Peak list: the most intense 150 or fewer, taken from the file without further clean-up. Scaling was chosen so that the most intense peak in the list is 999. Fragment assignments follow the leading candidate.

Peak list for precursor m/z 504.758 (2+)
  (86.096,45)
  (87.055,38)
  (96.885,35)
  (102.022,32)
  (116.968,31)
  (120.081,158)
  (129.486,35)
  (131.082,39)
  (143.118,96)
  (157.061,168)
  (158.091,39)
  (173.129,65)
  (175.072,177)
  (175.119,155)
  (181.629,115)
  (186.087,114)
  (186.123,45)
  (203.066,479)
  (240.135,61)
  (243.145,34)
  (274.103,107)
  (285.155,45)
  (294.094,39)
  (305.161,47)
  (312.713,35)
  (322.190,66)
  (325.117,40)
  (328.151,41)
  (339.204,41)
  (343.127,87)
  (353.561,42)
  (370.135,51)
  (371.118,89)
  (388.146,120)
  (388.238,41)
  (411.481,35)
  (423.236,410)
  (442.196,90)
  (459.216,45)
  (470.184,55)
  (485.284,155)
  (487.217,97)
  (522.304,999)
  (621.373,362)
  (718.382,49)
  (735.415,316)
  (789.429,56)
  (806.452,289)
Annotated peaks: y1 +R (175.119) | y2 +F (322.190) | y3 +T (423.236) | y4 +V (522.304) | y5 +V (621.373) | y6 +N (735.415) | y7 +A (806.452) | b2 +SD (203.066) | b3 +A (274.103) | b4 +N (388.146) | b5 +V (487.217) | y1-NH3 (158.091) | y2-NH3 (305.161) | y6-NH3 (718.382) | y7-NH3 (789.429) | b4-H2O (370.135) | b4-NH3 (371.118) | b5-NH3 (470.184) | a2 (175.072) | int(AN) (186.087) | int(ANV) (285.155) | immonium N (87.055) | immonium F (120.081)
Putative peptide: SDANVVTFR
ID confidence: very strong, 99%
Mods: none; Chemical formula: C43H69N13O15; Theoretical neutral mass: 1007.5036 Da; Share of listed intensity explained: 74%; Cleavages seen: 7 of 8; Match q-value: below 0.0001; Precursor neutral mass: 1007.501 Da

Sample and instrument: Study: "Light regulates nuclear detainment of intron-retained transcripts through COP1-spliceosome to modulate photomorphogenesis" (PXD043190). Species of origin: Arabidopsis thaliana. Sample details: genotype: DCS1 overexpression (YFP tag); treatment: immunoprecipitation bait DCS1 (YFP tag). Proteins were digested with trypsin. Mass spectrometer: Orbitrap Fusion. Fragmentation method: HCD.